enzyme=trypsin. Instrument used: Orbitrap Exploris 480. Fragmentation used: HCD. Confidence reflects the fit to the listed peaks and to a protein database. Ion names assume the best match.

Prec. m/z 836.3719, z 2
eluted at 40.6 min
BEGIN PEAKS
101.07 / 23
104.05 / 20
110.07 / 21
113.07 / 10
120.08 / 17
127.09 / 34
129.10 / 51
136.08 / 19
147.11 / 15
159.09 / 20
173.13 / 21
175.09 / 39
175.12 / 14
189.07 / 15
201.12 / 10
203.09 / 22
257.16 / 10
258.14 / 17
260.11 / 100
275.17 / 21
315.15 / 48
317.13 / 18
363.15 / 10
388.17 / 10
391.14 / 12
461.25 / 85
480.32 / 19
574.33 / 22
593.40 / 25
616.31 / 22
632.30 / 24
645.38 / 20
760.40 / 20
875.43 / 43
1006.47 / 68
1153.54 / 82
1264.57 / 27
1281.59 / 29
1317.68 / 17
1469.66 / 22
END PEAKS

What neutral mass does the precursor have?
Neutral mass = 2 × (m/z − 1.00728) = 1670.729 Da.

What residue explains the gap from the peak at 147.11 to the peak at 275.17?
They sit 128.06 apart, and that matches glutamine (Q) (residue mass 128.06).

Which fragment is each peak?
  147.11 y1
  275.17 y2
  461.25 y3
  574.33 y4
  645.38 y5
  760.40 y6
  875.43 y7
  1006.47 y8
  1153.54 y9
  1281.59 y10
  1469.66 y12
  203.09 b2
  260.11 b3
  391.14 b4
  129.10 y1-H2O
  257.16 y2-H2O
  258.14 y2-NH3
  1264.57 y10-NH3
  632.30 y10-H2O++
  175.09 a2
  363.15 a4
  189.07 int MG
  315.15 int WQ
  317.13 int GMQ
  101.07 Q immonium
  104.05 M immonium
  120.08 F immonium
  159.09 W immonium

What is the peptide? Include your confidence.
- AMGMQFMDDAIWQK | 0.99

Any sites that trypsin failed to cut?
No missed cleavages.

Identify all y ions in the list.
y1, y2, y3, y4, y5, y6, y7, y8, y9, y10 and y12.